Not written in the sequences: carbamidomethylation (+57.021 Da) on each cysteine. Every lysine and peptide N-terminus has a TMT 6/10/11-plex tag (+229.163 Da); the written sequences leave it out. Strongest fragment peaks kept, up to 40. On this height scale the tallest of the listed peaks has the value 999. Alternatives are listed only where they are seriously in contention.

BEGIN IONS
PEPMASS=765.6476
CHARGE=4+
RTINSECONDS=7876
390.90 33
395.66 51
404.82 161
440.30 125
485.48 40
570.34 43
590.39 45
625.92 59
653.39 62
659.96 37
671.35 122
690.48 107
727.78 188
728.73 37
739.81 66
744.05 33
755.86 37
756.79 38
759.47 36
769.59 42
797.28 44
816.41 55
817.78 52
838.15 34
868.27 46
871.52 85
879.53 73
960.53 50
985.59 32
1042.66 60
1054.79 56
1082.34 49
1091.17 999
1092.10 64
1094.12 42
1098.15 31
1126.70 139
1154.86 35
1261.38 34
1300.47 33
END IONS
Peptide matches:
1. NIITHAPNLDNIELYWNSYNNRR (highly likely, 90%)
Mods: only the fixed ones | Molecular formula: C133[13C]4H208N39[15N]O40 | Theoretical neutral mass: 3058.5576 Da | Error: +1.2 ppm | Explained intensity: 64% | Cleavages seen: 8 of 22 | Protein: Protein NDRG2 (NDRG2, Q9UN36) | Residues: 219-241 | Organism: Homo sapiens | Precursor neutral mass: 3058.561 Da
What each peak is: 404.82 b5^2 | 440.30 b6^2 or b2-NH3 | 570.34 b3 | 653.39 b4-H2O | 659.96 b10^2 | 671.35 b4 | 727.78 y17^3 | 838.15 b13^2 | 871.52 y13^2 | 879.53 b6 | 985.59 y15^2 | 1042.66 y16^2 | 1091.17 y17^2 | 1126.70 y18^2

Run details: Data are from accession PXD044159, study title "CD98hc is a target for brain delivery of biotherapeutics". The sample was taken from Homo sapiens. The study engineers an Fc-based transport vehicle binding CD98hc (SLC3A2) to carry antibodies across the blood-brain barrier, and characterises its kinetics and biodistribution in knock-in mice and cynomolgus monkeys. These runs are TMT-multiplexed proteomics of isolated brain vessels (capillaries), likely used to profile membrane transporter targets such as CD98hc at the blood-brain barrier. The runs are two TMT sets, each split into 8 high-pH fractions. Protein cleavage by trypsin. The measurements used Orbitrap Fusion as the mass spectrometer and CID for fragmentation. Low-resolution MS/MS; allow 0.5 m/z on fragment masses.